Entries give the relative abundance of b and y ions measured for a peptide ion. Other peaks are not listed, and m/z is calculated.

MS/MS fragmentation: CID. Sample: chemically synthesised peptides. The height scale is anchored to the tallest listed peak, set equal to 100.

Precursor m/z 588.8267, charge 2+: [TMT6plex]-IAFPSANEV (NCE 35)
247.129	2	y2
343.254	28	b1
361.172	6	y3
414.291	13	b2
432.209	6	y4
561.360	100	b3
616.294	28	y6
658.413	4	b4
745.445	13	b5
763.362	6	y7
816.482	26	b6
834.399	4	y8
930.525	11	b7
1059.567	2	b8

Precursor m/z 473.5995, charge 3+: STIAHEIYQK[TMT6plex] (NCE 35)
188.642	2	y1++
189.087	11	b2
252.671	21	y2++
255.637	2	b5++
302.171	2	b3
320.158	3	b6++
334.202	66	y3++
373.208	6	b4
376.276	100	y1
390.744	7	y4++
455.266	12	y5++
458.232	35	b8++
504.334	73	y2
510.267	3	b5
522.261	42	b9++
523.795	22	y6++
559.314	27	y7++
615.856	94	y8++
639.310	3	b6
666.380	3	y9++
667.398	12	y3
752.394	30	b7
915.457	9	b8

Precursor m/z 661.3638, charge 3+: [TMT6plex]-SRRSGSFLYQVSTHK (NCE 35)
315.206	2	b3++
350.193	7	y6++
358.722	19	b4++
387.233	2	b5++
430.749	1	b6++
431.725	6	y7++
472.251	3	y4
473.303	8	b2
488.267	5	y8++
504.283	2	b7++
560.825	21	b8++
561.801	9	y9++
571.320	2	y5
605.317	6	y10++
629.404	13	b3
633.828	20	y11++
642.357	14	b9++
677.344	2	y12++
699.378	47	y6
706.386	11	b10++
716.436	14	b4
755.394	100	y13++
755.920	24	b11++
773.458	2	b5
799.436	1	b12++
833.445	1	y14++
849.960	1	b13++
860.490	2	b6
862.442	19	y7
918.489	2	b14++
975.526	3	y8
1120.642	28	b8
1122.594	1	y9
1266.648	7	y11
1353.680	2	y12

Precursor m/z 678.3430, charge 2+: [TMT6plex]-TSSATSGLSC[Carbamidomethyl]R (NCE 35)
331.218	28	b1
335.150	7	y2
390.687	9	y7++
418.250	37	b2
422.182	12	y3
469.722	2	y9++
505.282	28	b3
535.266	9	y4
576.319	53	b4
592.287	40	y5
764.399	42	b6
780.367	44	y7
821.420	51	b7
851.404	37	y8
934.504	100	b8
938.436	37	y9
1021.536	47	b9
1025.468	72	y10
1181.567	35	b10

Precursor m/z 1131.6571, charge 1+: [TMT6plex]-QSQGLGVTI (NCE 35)
358.229	6	b1
445.261	5	b2
573.319	15	b3
630.341	19	b4
743.425	37	b5
774.436	1	y8
800.446	52	b6
899.515	100	b7
1000.562	49	b8

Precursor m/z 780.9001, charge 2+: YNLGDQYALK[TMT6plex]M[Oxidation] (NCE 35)
278.114	8	b2
391.198	8	b3
499.781	5	y6++
523.311	59	y2
563.246	10	b5
585.805	8	y8++
636.395	59	y3
642.347	90	y9++
691.305	23	b6
698.377	100	b10++
699.368	15	y10++
707.432	67	y4
854.368	13	b7
870.496	49	y5
925.405	8	b8
998.554	21	y6
1038.489	23	b9
1113.581	8	y7
1170.603	28	y8
1283.687	5	y9
1395.747	5	b10